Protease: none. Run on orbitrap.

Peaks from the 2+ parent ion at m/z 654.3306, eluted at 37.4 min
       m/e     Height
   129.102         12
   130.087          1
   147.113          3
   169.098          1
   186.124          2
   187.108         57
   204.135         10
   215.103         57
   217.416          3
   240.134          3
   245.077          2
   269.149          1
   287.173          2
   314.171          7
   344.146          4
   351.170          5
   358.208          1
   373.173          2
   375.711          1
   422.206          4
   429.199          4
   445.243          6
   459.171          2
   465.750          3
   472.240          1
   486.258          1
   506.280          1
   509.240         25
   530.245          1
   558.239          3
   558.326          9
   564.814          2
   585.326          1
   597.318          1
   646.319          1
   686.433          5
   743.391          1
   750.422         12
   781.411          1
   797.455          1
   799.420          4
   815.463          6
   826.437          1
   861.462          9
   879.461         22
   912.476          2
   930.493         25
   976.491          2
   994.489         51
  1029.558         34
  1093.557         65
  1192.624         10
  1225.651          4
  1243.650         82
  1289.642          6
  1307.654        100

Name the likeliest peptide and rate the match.
DVVDEKISAM[Oxidation]GK
ID confidence: high, 99%

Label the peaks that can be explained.
129.10 -> y(1)-18, 130.09 -> y(1)-17, 147.11 -> y(1), 186.12 -> y(2)-18, 187.11 -> a(2), 204.14 -> y(2), 215.10 -> b(2), 245.08 -> int DE, 287.17 -> y(3)-64, 314.17 -> b(3), 344.15 -> int VDE, 351.17 -> y(3), 358.21 -> y(4)-64, 373.17 -> int DEK, 375.71 -> y(7)^2+, 422.21 -> y(4), 429.20 -> b(4), 445.24 -> y(5)-64, 472.24 -> int VDEK, 486.26 -> int DEKI, 509.24 -> y(5), 530.25 -> a(5), 558.24 -> b(5), 558.33 -> y(6)-64, 750.42 -> y(7), 781.41 -> b(7)-18, 799.42 -> b(7), 815.46 -> y(8)-64, 879.46 -> y(8), 930.49 -> y(9)-64, 994.49 -> y(9), 1029.56 -> y(10)-64, 1093.56 -> y(10), 1192.62 -> y(11), 1307.65 -> p

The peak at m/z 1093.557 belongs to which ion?
At m/z 1093.557: y(10), corresponding to the last 10 residues (VDEKISAMGK), charge 1+.

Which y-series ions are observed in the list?
y1, y2, y3, y4, y5, y7, y8, y9, y10 and y11.

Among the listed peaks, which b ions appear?
b2, b3, b4, b5 and b7.